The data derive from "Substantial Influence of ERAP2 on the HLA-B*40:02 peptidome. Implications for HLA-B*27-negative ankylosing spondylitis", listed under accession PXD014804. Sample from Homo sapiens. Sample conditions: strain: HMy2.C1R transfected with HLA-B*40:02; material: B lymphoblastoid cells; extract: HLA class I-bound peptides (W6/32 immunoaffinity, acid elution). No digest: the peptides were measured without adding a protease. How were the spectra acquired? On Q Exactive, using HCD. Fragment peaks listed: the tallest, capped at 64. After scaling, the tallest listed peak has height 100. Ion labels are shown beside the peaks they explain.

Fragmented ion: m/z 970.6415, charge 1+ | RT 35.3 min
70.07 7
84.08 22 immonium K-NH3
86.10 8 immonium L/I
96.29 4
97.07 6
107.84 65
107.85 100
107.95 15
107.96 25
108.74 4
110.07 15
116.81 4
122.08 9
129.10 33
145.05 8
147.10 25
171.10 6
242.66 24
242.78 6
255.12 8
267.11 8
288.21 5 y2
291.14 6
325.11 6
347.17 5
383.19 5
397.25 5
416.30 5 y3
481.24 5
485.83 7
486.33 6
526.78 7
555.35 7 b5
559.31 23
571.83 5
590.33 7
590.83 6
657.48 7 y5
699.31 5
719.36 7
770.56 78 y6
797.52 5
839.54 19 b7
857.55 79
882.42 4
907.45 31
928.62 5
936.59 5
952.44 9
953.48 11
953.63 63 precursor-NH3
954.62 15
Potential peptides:
  AELKIKRL (0.90)
Mods: none; Formula: C44H83N13O11; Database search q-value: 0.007; Source protein: Large ribosomal subunit protein uL30 (RPL7, P18124); Location: 26-33; Taxon: Homo sapiens; Neutral mass: 969.634 Da